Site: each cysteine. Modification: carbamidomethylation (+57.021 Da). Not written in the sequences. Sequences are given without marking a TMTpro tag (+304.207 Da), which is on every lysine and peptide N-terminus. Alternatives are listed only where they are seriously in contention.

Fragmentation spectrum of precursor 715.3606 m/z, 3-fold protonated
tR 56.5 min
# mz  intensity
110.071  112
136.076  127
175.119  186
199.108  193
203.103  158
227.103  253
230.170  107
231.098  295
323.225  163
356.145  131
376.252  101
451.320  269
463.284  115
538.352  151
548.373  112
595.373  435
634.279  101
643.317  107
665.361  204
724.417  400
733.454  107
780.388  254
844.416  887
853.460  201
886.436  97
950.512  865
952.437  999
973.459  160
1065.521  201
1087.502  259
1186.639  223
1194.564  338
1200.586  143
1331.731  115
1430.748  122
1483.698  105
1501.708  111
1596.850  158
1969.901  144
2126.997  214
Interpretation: ASMADGDLEPEEGSK (confidence 0.99)
PTMs: only the fixed ones | Formula: C77[13C]14H148N18[15N]4O34S | Precursor mass error: -0.0 ppm | Matched intensity: 54% | Bond coverage: 12 of 14 | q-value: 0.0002 | Observed mass: 2143.060 Da | Order not shown by the fragments: M3-A4, G6-D7
Fragment matches:
mz,ion
952.437,b7
950.512,y6
595.373,y3
724.417,y4
1194.564,b9
451.320,y1
780.388,b5
227.103,int. EP
665.361,b4
853.460,y5
1065.521,b8
199.108,int. EP-CO
538.352,y2
356.145,int. EPE
463.284,b2
376.252,b1

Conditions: In terms of species, the sample is from Rattus norvegicus. The sample: material: hippocampus; time: young adult (8 weeks old at start); tmt mix: ethanol gavage and water gavage rats; fraction: 10. Proteins were subjected to digestion with trypsin. The measurements were made on Q Exactive HF.